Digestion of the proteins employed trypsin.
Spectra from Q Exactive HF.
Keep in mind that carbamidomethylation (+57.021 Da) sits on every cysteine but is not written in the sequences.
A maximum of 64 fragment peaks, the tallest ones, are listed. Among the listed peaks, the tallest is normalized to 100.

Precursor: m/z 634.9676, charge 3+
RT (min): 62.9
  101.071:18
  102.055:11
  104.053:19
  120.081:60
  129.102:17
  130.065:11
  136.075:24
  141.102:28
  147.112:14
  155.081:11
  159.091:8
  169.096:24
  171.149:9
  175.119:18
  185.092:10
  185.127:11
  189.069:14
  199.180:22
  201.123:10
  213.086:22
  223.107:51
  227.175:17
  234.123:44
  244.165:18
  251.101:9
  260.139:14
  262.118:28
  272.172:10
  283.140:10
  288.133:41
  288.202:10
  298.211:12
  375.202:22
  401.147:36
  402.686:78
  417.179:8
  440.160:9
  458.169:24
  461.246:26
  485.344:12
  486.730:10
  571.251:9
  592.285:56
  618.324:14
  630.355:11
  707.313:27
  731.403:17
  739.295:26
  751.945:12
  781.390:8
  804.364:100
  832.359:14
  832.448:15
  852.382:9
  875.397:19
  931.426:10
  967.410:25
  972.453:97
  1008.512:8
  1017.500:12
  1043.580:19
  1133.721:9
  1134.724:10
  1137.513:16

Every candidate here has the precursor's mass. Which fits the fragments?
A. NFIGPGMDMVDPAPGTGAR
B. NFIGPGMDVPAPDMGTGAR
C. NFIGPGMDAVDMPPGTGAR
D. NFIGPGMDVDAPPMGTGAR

B

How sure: firm, 99%
Assignments: M immonium 104.053, F immonium 120.081, internal-PA-CO 141.102, internal-GP 155.081, internal-PA 169.096, y1 175.119, internal-PD-CO 185.092, internal-GM 189.069, internal-PD 213.086, a2 234.123, b2 262.118, y6-NH3²⁺ 288.133, b3 375.202, internal-PGMD 401.147, y8²⁺ 402.686, y5 461.246, y10²⁺ 486.730, y6 592.285, y7 707.313, y8 804.364, b8 832.359, y9 875.397, b9 931.426, y10 972.453